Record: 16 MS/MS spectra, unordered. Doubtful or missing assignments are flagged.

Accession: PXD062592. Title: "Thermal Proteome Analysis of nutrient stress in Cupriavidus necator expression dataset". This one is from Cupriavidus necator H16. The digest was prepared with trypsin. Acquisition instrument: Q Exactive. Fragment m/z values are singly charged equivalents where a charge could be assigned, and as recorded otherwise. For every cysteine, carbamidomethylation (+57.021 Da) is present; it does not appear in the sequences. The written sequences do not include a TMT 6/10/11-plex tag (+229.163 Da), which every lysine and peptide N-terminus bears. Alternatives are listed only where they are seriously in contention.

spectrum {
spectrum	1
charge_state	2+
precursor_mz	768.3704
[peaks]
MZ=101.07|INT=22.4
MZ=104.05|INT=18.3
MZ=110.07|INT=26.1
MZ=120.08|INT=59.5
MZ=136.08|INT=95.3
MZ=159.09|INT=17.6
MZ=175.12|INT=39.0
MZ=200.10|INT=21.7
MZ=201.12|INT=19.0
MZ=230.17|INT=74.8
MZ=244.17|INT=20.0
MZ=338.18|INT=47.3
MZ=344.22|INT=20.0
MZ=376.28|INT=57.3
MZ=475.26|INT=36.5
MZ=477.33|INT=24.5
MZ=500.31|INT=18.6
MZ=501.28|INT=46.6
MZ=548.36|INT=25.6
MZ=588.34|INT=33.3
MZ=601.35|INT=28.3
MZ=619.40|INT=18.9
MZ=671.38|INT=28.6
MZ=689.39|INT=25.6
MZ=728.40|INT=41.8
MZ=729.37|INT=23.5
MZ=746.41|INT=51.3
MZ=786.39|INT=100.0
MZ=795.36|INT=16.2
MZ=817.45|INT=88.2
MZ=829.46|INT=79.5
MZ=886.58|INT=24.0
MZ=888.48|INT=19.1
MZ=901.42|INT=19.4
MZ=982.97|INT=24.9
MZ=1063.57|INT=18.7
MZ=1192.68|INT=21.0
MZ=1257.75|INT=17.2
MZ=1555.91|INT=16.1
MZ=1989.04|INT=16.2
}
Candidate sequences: not identified

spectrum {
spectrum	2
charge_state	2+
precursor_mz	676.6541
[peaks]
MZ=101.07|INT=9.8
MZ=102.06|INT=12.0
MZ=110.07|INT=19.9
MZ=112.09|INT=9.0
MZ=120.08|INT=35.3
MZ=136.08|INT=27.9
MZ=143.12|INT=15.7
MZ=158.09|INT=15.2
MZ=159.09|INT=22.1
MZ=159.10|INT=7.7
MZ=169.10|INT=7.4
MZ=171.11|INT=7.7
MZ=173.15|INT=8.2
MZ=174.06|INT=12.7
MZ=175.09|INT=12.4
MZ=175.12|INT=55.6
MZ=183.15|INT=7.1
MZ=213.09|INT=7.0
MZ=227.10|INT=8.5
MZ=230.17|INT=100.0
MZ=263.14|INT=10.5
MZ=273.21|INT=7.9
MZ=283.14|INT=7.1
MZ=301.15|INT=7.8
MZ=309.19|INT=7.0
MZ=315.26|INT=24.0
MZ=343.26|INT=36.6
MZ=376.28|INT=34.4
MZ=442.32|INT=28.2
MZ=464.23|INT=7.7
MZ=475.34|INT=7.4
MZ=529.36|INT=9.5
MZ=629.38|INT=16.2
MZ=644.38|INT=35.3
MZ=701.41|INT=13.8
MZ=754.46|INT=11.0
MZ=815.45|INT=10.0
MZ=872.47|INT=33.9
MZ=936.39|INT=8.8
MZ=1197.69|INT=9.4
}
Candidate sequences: unidentified

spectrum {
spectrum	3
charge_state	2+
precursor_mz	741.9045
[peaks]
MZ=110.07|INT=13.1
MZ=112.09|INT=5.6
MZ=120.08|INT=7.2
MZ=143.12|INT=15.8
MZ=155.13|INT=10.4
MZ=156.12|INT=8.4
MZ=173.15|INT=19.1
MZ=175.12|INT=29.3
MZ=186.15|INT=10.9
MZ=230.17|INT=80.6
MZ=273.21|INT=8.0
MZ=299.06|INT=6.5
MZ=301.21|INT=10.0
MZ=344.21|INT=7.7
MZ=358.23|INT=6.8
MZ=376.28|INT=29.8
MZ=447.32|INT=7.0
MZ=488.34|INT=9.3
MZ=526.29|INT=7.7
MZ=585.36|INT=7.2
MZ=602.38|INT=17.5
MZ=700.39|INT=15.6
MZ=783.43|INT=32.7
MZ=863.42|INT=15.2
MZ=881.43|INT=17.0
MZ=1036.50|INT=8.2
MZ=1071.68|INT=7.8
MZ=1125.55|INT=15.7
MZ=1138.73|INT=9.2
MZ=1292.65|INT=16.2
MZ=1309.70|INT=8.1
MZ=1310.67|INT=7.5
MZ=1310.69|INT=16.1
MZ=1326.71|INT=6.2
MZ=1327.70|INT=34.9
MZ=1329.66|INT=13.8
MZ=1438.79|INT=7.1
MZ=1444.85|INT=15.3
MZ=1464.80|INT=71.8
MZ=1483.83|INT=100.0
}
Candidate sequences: none found

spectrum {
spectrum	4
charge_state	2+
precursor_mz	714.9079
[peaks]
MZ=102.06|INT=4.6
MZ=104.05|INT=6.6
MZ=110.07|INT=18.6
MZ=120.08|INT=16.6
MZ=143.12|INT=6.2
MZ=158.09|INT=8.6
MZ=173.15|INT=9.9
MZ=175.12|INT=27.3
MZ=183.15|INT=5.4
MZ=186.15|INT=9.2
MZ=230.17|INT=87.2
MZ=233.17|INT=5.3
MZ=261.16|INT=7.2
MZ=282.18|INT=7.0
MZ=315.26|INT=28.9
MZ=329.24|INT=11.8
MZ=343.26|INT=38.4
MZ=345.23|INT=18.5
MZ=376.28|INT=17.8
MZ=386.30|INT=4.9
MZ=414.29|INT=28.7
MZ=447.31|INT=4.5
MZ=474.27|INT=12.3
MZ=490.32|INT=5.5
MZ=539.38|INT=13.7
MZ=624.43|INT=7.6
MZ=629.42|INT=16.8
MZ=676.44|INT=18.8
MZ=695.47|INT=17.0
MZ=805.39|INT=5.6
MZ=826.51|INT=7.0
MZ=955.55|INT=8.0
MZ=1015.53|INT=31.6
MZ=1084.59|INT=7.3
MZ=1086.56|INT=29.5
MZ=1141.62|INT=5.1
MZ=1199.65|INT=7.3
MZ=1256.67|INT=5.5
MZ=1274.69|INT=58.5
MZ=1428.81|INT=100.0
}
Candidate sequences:
1. LAQAEADRVAR 0.30
Fragment matches: 1428.81 [precursor], 230.17 [intact tag], 343.26 [b_1], 1015.53 [y_9], 1086.56 [y_10], 315.26 [a_1], 414.29 [b_2], 175.12 [y_1], 345.23 [y_3], 158.09 [y_1-NH3], 1084.59 [b_8], 386.30 [a_2], 102.06 [imm(E)]

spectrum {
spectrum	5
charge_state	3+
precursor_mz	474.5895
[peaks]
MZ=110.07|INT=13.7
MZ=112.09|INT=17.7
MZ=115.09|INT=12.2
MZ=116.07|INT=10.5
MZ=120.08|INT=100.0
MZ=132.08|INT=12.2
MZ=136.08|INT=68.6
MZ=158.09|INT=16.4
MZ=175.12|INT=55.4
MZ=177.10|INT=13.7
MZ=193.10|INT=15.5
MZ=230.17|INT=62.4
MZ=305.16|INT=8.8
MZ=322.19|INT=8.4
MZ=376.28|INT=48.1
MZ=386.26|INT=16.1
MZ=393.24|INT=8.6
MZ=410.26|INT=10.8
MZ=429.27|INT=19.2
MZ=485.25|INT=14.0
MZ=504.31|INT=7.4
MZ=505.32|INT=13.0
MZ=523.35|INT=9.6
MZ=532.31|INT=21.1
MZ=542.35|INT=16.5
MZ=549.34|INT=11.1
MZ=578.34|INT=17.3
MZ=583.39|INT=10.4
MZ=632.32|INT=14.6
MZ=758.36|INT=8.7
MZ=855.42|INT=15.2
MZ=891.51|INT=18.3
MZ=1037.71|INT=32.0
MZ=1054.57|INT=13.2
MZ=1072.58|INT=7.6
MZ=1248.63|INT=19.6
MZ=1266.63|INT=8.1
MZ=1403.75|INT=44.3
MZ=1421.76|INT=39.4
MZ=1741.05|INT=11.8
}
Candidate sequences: no peptide assigned

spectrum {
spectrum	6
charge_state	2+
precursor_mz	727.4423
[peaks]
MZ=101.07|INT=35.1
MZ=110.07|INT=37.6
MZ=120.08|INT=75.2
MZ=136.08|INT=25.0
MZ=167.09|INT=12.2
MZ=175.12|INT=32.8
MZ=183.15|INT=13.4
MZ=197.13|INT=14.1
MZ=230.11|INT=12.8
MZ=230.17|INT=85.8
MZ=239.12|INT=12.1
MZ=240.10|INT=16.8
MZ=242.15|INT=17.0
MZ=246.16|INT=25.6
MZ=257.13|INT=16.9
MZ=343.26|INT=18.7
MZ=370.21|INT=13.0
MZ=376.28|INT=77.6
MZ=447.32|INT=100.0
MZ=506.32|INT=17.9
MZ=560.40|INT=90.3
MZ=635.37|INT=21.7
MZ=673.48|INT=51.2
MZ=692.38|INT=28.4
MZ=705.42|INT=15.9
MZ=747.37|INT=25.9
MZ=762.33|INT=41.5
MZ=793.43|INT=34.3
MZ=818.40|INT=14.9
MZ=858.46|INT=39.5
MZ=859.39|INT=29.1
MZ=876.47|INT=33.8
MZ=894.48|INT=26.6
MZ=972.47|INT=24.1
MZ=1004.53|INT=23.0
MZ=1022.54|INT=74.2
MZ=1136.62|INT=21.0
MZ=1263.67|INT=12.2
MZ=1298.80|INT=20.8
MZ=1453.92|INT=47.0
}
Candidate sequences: unidentified

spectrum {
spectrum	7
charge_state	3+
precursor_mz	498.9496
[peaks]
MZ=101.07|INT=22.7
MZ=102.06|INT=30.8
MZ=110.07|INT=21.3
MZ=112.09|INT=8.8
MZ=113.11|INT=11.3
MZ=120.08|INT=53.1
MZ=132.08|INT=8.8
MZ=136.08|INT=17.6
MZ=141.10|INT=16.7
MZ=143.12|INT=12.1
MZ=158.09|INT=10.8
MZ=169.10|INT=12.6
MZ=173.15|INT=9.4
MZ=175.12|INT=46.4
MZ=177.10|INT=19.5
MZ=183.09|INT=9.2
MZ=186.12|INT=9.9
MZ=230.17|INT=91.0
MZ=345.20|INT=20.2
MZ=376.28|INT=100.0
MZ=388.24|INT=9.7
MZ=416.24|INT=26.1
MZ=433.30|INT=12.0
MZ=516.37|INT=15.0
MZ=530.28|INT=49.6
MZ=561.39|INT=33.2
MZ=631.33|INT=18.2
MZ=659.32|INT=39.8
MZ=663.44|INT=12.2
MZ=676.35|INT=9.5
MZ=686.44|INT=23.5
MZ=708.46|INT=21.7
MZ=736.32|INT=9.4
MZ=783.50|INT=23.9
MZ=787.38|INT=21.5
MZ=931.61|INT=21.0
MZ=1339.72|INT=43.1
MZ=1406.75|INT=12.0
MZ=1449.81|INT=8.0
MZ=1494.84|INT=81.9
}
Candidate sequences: unidentified

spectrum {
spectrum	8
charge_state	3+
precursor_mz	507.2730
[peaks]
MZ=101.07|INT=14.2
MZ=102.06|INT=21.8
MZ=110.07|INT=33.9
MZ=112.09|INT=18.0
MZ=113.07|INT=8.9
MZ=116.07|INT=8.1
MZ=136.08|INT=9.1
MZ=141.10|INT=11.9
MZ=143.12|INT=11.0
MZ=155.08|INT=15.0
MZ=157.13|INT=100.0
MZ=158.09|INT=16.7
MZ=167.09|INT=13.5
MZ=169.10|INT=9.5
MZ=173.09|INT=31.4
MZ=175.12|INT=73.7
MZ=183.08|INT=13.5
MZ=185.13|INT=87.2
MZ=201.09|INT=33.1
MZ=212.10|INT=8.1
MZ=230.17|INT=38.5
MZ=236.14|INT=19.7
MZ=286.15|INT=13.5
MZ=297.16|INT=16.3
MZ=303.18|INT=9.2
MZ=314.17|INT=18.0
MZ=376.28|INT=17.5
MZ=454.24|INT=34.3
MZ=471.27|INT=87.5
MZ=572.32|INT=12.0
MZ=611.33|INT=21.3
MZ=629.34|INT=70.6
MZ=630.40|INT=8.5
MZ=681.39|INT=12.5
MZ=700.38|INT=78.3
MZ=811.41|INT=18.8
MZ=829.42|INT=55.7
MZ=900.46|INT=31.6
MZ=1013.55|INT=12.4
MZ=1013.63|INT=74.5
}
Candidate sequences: unassigned

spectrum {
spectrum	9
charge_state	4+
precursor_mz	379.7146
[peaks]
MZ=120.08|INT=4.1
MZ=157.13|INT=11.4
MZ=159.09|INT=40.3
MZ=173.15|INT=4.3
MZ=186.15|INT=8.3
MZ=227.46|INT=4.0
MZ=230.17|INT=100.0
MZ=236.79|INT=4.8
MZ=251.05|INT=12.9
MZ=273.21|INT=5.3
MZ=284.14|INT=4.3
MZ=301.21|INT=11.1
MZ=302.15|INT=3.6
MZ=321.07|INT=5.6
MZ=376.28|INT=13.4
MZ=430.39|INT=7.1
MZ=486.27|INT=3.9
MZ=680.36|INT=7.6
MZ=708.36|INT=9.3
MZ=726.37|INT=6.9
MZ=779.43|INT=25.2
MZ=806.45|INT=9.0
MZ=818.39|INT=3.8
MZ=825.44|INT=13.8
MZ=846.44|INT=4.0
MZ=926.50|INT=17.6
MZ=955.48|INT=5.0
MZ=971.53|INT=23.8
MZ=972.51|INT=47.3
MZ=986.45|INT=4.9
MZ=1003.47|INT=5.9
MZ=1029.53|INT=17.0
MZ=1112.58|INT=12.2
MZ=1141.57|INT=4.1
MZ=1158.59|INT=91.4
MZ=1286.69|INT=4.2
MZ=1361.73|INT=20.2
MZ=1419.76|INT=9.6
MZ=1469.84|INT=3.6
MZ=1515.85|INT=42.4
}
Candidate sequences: unidentified

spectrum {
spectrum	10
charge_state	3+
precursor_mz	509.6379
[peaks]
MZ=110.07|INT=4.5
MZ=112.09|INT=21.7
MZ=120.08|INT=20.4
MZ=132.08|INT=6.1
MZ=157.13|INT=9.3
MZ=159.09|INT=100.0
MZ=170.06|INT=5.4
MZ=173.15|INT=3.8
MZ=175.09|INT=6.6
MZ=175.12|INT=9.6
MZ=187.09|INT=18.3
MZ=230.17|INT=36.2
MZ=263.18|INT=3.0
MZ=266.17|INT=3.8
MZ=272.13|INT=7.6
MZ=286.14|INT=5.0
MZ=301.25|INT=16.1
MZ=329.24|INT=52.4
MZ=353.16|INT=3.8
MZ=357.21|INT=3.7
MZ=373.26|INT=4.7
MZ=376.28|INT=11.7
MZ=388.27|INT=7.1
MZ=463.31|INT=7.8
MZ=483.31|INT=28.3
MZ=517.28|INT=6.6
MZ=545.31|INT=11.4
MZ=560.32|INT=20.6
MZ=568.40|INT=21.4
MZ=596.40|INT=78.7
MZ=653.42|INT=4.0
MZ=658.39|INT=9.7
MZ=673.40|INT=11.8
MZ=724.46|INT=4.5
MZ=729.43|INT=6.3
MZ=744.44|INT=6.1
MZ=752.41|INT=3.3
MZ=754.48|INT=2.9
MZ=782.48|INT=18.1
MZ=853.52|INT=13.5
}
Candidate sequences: no peptide assigned

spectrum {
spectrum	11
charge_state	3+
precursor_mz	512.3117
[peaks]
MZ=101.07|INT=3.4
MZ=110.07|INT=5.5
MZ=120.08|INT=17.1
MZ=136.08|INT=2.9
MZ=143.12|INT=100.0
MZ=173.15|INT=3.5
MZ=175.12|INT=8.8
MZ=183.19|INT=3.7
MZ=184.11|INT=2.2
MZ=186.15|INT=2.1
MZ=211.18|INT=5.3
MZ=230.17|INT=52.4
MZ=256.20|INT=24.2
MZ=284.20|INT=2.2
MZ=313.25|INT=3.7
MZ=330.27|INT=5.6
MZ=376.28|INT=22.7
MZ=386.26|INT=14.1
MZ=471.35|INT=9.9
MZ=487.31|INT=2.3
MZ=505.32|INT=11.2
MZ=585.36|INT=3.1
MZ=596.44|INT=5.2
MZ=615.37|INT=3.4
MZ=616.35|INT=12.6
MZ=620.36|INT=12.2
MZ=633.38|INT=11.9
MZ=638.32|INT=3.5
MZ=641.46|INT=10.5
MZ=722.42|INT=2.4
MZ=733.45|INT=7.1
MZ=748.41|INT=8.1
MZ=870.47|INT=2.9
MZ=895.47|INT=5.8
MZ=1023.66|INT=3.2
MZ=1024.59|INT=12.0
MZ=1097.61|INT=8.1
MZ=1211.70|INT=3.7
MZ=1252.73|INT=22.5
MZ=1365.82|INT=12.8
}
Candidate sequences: unknown

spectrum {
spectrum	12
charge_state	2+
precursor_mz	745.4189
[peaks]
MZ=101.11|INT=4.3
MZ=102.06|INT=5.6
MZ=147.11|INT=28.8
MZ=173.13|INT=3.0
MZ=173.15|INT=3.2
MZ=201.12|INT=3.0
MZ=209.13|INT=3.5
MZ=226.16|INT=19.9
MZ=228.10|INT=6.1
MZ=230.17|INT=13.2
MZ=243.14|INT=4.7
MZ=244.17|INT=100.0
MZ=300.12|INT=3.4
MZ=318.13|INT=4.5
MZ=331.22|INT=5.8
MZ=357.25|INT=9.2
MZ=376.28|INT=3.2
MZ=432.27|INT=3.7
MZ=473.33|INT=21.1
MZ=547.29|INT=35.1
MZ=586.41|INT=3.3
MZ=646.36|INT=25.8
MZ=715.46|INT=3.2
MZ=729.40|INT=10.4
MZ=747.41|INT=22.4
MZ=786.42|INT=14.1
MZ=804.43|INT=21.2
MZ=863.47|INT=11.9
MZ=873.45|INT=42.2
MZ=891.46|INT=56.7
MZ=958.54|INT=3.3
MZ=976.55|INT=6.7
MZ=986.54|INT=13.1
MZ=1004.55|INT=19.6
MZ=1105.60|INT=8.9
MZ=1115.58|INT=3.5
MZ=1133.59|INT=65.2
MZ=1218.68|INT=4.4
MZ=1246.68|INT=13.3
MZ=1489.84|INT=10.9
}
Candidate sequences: unknown

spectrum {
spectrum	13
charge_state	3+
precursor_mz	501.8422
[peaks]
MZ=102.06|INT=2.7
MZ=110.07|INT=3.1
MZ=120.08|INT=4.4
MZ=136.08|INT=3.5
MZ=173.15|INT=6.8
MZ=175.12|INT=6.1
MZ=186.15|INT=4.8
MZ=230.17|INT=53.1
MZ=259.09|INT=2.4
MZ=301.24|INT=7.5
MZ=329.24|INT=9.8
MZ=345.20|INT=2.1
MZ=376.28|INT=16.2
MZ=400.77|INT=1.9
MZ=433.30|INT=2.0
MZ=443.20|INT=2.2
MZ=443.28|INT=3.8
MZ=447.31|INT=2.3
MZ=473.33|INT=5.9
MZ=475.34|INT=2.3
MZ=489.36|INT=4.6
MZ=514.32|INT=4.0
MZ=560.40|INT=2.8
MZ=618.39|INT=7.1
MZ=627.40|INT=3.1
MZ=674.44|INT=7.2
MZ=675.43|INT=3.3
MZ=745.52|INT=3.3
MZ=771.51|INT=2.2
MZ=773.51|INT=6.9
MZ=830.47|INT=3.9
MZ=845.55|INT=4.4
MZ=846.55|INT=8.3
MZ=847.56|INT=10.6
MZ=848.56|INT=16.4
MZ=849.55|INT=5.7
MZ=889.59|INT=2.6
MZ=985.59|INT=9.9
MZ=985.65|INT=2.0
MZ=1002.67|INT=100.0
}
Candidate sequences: unknown

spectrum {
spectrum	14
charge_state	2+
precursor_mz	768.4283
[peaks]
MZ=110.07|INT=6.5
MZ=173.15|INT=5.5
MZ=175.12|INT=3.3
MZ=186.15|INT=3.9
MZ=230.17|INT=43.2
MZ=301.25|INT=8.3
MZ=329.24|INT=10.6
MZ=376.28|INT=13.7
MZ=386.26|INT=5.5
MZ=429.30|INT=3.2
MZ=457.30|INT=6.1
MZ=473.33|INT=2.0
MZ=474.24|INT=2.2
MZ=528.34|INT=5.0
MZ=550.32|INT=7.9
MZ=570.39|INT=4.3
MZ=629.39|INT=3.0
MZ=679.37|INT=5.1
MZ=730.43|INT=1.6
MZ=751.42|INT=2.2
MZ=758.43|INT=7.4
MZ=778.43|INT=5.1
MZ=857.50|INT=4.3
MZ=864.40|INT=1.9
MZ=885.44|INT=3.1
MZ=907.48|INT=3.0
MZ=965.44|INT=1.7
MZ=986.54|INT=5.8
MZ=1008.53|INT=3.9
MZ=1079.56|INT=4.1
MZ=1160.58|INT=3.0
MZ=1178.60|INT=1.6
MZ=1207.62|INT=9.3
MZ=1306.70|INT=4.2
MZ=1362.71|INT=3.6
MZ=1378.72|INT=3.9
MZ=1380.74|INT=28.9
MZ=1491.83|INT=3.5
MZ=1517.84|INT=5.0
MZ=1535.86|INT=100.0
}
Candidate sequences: none found

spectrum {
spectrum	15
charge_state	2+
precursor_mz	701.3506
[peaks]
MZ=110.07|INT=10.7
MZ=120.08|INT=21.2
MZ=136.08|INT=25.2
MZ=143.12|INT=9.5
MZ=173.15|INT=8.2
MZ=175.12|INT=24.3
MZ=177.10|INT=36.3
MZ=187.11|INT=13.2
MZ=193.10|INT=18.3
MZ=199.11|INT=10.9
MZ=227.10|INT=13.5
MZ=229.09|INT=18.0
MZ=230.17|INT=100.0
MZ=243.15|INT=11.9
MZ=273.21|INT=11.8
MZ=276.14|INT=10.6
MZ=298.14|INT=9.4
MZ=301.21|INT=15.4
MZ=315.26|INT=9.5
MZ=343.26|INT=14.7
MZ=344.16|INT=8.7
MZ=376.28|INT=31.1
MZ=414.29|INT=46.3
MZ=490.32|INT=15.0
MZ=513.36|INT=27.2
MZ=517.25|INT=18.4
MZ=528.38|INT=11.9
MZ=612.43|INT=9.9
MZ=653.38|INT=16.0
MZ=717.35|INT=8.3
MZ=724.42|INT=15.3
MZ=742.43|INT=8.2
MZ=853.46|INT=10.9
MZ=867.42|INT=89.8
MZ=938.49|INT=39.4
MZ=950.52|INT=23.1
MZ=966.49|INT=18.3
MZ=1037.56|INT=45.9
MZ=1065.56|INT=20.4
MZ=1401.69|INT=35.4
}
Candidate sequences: unassigned

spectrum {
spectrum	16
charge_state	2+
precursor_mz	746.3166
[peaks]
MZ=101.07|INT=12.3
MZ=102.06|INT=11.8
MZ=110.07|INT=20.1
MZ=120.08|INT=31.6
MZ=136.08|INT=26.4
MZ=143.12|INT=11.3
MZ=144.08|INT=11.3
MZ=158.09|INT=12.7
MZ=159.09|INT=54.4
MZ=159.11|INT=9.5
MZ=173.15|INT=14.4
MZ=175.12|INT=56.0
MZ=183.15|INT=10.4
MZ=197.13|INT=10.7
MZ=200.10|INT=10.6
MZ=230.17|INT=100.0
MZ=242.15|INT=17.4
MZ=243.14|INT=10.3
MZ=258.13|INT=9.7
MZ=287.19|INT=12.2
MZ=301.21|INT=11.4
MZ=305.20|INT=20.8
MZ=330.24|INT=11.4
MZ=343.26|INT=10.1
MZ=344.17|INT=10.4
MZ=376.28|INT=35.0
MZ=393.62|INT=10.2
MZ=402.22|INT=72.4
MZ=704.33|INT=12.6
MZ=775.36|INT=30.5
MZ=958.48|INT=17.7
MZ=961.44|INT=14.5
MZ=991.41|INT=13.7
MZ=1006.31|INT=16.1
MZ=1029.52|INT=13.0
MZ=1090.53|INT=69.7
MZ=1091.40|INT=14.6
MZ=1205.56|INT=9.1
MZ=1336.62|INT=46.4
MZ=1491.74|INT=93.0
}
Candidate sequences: unassigned